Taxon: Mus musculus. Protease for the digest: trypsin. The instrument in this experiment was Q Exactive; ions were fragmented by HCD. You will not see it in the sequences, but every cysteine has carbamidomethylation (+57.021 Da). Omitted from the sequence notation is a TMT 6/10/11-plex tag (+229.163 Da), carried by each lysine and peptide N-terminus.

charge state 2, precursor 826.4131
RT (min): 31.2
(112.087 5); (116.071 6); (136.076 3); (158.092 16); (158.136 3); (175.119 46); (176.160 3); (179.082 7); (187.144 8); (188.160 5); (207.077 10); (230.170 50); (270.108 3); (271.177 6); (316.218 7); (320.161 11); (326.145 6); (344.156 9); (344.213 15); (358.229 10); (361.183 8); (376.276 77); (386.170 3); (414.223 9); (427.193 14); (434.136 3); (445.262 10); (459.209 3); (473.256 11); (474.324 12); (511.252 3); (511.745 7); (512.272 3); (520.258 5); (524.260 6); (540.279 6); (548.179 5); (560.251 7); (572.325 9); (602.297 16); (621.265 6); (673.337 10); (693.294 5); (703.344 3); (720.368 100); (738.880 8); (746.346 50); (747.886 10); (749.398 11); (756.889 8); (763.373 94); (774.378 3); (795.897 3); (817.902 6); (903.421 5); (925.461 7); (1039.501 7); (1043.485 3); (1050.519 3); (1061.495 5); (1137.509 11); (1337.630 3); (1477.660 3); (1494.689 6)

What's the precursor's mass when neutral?
1650.812 Da; that is (m/z − 1.00728) times 2.

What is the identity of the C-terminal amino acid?
Residue: arginine (R).

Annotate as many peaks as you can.
175.119 y_1+ | 749.398 y_7+ | 1050.519 y_10+ | 344.213 b_1+ | 473.256 b_2+ | 602.297 b_3+ | 673.337 b_4+ | 774.378 b_5+ | 903.421 b_6+ | 1061.495 b_8+ | 158.092 y_1-NH3+ | 271.177 y_2-NH3+ | 1043.485 b_8-H2O+ | 316.218 a_1+ | 445.262 a_2+ | 817.902 prec-NH3++ | 112.087 immonium R-NH3 | 230.170 tag ion

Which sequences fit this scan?
1) NEEATEGTMATLR (confidence 99%)